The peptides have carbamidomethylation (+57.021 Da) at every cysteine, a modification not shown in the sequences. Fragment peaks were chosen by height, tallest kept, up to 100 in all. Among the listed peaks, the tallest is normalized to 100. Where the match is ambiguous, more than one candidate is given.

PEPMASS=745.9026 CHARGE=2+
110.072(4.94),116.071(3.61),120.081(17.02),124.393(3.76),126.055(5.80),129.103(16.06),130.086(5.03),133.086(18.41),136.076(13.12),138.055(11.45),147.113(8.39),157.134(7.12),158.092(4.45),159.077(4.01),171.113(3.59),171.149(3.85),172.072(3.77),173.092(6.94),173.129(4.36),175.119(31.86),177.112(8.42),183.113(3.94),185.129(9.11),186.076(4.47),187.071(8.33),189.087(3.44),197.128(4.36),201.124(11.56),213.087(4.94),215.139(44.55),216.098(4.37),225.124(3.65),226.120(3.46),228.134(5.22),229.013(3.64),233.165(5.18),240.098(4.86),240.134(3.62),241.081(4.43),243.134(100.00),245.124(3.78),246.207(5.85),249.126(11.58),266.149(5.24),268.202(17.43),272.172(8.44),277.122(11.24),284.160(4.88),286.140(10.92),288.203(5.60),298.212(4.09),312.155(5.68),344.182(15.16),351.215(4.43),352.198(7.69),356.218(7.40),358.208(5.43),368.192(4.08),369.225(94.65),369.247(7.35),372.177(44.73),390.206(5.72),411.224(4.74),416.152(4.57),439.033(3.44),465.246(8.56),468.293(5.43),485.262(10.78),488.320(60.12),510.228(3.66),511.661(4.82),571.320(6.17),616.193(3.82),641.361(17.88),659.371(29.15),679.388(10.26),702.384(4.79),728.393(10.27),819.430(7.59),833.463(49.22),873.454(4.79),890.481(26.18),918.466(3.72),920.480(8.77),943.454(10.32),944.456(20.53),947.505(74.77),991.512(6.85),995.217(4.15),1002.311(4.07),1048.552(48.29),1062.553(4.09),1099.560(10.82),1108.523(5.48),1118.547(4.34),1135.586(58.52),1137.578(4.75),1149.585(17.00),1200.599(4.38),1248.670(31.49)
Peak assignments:
175.119	y1 +R
272.172	y2 +P
369.225	y3 +P
468.293	y4 +V
679.388	y6 +PN
833.463	y8 +PG
890.481	y9 +G
947.505	y10 +G
1048.552	y11 +T
1135.586	y12 +S
1248.670	y13 +L
243.134	b2 +IE
356.218	b3 +L
158.092	y1-NH3
351.215	y3-H2O
352.198	y3-NH3
873.454	y9-NH3
225.124	b2-H2O
215.139	a2
159.077	int TG
173.129	int LS-CO
183.113	int LS-H2O
189.087	int ST
197.128	int VP
201.124	int LS
216.098	int TGG
368.192	int GPNV
465.246	int PGPNV
First choice: IELSTGGPGPNVPPR 99%
Modified residues: none; Molecular formula: C65H107N19O21; Monoisotopic mass: 1489.7889 Da; Explained intensity: 51%; Cleavages seen: 11 of 14; Protein: Inactive tyrosine-protein kinase PEAK1 (Peak1, Q69Z38); Protein positions: 545-559; Organism: Mus musculus; Stretches of unproven order: I1-E2, P8-G9, P10-N11

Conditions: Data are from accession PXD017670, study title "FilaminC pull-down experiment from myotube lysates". Species in the dataset: Homo sapiens and Mus musculus. C2 myotube lysate incubated with Ni-NTA beads carrying His-tagged FLNc d1-3 or d18-21; elution in Laemmli buffer, SDS-PAGE, one band per lane, in-gel tryptic digest; nano-LC (µPAC C18, 1 h gradient) on Q Exactive Plus, HCD. Recorded for this sample: strain: C2 myotubes; material: myotube lysate pull-down eluate (gel band). The protein sample was treated with trypsin for digestion. Peaks come from MaxQuant's processed lists, in which most multiply charged fragments are given as 1+.